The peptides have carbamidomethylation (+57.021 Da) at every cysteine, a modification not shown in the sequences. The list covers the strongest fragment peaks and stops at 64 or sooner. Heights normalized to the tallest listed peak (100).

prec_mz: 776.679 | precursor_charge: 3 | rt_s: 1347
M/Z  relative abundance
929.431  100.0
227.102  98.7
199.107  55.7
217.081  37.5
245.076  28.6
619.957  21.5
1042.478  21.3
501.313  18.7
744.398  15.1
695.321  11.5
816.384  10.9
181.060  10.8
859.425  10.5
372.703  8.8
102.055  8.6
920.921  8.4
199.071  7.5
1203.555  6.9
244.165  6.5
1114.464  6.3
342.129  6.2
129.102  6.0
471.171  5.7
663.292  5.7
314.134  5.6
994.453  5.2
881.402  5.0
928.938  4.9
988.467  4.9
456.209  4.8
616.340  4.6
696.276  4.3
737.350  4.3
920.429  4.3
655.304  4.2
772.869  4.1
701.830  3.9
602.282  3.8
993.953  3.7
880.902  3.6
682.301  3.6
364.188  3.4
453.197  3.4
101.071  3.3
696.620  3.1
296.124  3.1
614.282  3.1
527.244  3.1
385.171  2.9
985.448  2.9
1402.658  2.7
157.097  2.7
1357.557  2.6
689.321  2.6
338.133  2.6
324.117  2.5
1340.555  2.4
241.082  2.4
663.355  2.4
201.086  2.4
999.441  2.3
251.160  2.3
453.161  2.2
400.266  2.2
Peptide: DEPEPESAAAQSQEN[Deamidated]QDTRPK
Estimated confidence: 0.99
Chemical formula: C93H146N28O42
Matched intensity: 85%
Stretches of unproven order: D1-E2, A10-Q11, S12-Q13, P20-K21
Fragment annotation: 101.071 = immonium Q | 102.055 = immonium E | 129.102 = y_1-H2O | 199.107 = int. EP-CO | 217.081 = a_2 | 227.102 = int. EP | 244.165 = y_2 | 245.076 = b_2 | 251.160 = y_4++ | 314.134 = a_3 | 324.117 = b_3-H2O | 342.129 = b_3 | 364.188 = y_6-NH3++ | 372.703 = y_6++ | 385.171 = int. PESA | 400.266 = y_3 | 453.161 = b_4-H2O | 453.197 = int. EPEP | 456.209 = int. PESAA | 471.171 = b_4 | 501.313 = y_4 | 527.244 = int. PESAAA | 602.282 = y_10++ | 616.340 = y_5 | 695.321 = y_19+++ | 701.830 = y_12++ | 737.350 = y_13++ | 744.398 = y_6 | 772.869 = y_14++ | 816.384 = y_15++ | 859.425 = y_7 | 880.902 = y_16++ | 881.402 = y_16++ iso1 | 920.429 = y_17-H2O++ | 920.921 = y_17-NH3++ | 929.431 = y_17++ | 988.467 = y_8 | 993.953 = y_18++ | 994.453 = y_18++ iso1 | 1042.478 = y_19++ | 1203.555 = y_10 | 1340.555 = b_13 | 1402.658 = y_12

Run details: The sample comes from Homo sapiens. Recorded for this sample: method: strong cation exchange fractionation; extract: strong cation exchange peptide fraction; fraction: SCX fraction 2. Frag. method: HCD.